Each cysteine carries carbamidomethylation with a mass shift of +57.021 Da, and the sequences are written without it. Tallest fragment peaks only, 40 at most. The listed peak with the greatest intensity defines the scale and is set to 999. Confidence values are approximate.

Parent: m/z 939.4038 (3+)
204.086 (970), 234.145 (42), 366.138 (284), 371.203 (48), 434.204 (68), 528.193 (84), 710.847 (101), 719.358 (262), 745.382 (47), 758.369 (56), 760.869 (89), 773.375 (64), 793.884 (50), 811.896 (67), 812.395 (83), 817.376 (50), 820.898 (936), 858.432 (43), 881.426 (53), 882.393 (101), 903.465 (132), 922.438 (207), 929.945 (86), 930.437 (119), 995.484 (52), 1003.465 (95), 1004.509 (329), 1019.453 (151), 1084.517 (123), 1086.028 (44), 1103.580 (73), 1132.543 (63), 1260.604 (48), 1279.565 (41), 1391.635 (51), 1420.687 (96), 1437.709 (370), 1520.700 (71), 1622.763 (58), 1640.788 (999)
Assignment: GYN(HexNAc2Hex6)VTGTFNIHSK (strong)
Modifications: an N-glycan of composition HexNAc2Hex6 on N3
Monoisotopic mass: 2815.1805 Da
Precursor mass error: +3.2 ppm
Explained intensity: 73%
Cleavages seen: 5 of 12
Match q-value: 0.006
Species: Nasonia vitripennis
Neutral mass: 2815.190 Da
Order not shown by the fragments: G1-N3, G6-I10, S12-K13
Ion assignments:
* 204.086 = HexNAc oxonium
* 234.145 = y2
* 366.138 = HexHexNAc oxonium
* 371.203 = y3
* 434.204 = b4
* 528.193 = Hex2HexNAc oxonium
* 719.358 = Y0++
* 820.898 = Y1++
* 903.465 = y8
* 922.438 = Y2++
* 1003.465 = Y3++
* 1004.509 = y9
* 1103.580 = y10
* 1437.709 = Y0
* 1640.788 = Y1

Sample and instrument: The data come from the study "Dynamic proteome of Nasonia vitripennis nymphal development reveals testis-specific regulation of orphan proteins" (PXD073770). Species: Nasonia vitripennis. Proteolytic enzyme: trypsin. Acquisition was done on Q Exactive HF.